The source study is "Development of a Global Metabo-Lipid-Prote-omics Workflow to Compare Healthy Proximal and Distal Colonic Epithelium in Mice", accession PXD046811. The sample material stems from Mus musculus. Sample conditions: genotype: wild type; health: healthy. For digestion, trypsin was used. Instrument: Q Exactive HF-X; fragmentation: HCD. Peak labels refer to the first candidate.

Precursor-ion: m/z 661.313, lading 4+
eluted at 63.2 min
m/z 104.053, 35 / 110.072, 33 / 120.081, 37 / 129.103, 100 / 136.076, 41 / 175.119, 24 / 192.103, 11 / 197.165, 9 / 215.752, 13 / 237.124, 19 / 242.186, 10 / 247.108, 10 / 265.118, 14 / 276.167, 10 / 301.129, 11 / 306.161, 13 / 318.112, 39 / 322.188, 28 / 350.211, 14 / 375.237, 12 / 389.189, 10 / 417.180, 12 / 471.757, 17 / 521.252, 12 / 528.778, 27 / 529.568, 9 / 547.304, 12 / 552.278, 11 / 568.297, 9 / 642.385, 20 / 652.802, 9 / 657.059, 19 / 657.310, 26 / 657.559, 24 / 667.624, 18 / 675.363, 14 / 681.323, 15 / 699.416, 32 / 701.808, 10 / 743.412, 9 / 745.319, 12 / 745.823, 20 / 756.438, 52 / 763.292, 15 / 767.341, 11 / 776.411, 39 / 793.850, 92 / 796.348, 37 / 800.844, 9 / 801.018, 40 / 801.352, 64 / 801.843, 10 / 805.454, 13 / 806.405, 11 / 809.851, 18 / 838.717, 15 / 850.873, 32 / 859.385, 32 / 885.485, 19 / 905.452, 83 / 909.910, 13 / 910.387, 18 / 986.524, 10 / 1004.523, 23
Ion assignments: 175.12 -> y1 +R; 322.19 -> y2 +F; 552.28 -> y4 +TE; 681.32 -> y5 +E; 796.35 -> y6 +D; 701.81 -> y11(2+); 745.32 -> y12(2+) +S; 793.85 -> y13(2+) +P; 529.57 -> y13(3+); 850.87 -> y14(2+) +N; 667.62 -> y16(3+) +YH; 767.34 -> y19(3+) +ALD; 801.02 -> y20(3+) +T; 838.72 -> y21(3+) +L; 242.19 -> b2 +KL; 642.39 -> b6; 805.45 -> b7 +Y; 471.76 -> b8(2+) +H; 528.78 -> b9(2+) +N; 568.30 -> b10-H2O(2+); 657.06 -> parent-NH3(4+); 301.13 -> int(YH); 110.07 -> Imm-H; 120.08 -> Imm-F; 136.08 -> Imm-Y; 657.31 -> parent-NH3(4+) isotope; 657.56 -> parent-NH3(4+) 2nd isotope; 745.82 -> y12(2+) isotope; 801.35 -> y20(3+) isotope
Peptide: KLTALDYHNPSGFNC[Carbamidomethyl]KDETEFR, 99%
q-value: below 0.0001
Neutral mass: 2641.223 Da
Order not fixed by the main ion series: A4-D6, G12-K16, T19-E20
Probably co-isolated: ADMVETQQLMR/2 at m/z 661.31, with 306.16 -> y2; 318.11 -> b3; 417.18 -> b4; 547.30 -> y4; 675.36 -> y5; 776.41 -> y6; 905.45 -> y7; 1004.52 -> y8